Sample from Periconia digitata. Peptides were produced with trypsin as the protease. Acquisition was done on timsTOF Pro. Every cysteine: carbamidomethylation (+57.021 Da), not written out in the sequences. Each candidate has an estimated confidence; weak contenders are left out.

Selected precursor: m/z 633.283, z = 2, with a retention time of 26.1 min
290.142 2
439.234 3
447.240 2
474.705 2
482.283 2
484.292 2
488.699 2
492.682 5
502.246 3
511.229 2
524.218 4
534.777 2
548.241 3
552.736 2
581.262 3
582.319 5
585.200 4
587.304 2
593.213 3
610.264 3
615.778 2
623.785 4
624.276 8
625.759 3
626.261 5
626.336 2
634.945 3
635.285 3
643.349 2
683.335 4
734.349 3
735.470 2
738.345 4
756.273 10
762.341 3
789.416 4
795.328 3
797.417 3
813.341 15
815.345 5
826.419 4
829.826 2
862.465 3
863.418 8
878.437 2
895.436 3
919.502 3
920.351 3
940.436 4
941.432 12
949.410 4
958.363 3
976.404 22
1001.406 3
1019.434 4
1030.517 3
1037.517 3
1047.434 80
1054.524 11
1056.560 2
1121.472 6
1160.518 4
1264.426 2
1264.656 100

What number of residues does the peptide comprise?
The peptide has 11 residues.

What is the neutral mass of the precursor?
1264.551 Da, the result of (m/z minus 1.00728) times 2.

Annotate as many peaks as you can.
1047.434 b9+
976.404 b8+
813.341 b7+
624.276 precursor-H2O++
524.218 b9++
1160.518 b10+
1019.434 a9+
439.234 b3+
795.328 b7-H2O+
488.699 b8++

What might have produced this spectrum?
KYFDSGDYALS 0.95

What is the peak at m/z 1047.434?
You are looking at b9+ at m/z 1047.434, which corresponds to the first 9 residues (KYFDSGDYA), charge 1+.

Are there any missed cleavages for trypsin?
1 missed, following K1.